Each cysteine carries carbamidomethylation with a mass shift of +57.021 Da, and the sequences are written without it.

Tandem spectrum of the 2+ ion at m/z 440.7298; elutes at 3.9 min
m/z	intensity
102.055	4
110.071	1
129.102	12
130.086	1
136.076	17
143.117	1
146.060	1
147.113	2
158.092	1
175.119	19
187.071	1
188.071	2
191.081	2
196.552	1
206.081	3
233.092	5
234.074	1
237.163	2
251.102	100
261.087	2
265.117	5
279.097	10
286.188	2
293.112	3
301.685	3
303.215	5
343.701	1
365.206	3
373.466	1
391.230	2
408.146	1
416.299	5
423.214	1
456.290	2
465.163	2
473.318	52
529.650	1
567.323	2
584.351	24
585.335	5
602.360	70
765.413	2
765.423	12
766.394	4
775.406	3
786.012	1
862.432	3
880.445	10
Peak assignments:
ion	m/z
imm. E	102.06
imm. Y	136.08
y1-NH3	158.09
y1	175.12
internal EG	187.07
y4(2+)	237.16
a2	251.10
b2-H2O	261.09
internal YE-CO	265.12
b2	279.10
y2-NH3	286.19
internal YE	293.11
y5(2+)	301.69
y2	303.22
y3	416.30
y4-NH3	456.29
b4	465.16
y4	473.32
y5-H2O	584.35
y5-NH3	585.34
y5	602.36
y6	765.42
Top hit: DYEGLKR - 99%
PTMs: none; Formula: C38H61N11O13; Calculated monoisotopic mass: 879.4450 Da; Bond coverage: 6 of 6; Observed mass: 879.445 Da; Order not shown by the fragments: none

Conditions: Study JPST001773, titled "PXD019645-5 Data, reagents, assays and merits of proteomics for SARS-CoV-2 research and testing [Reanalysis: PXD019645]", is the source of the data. Proteolysis was carried out with trypsin. Source instrument: Orbitrap Fusion Lumos.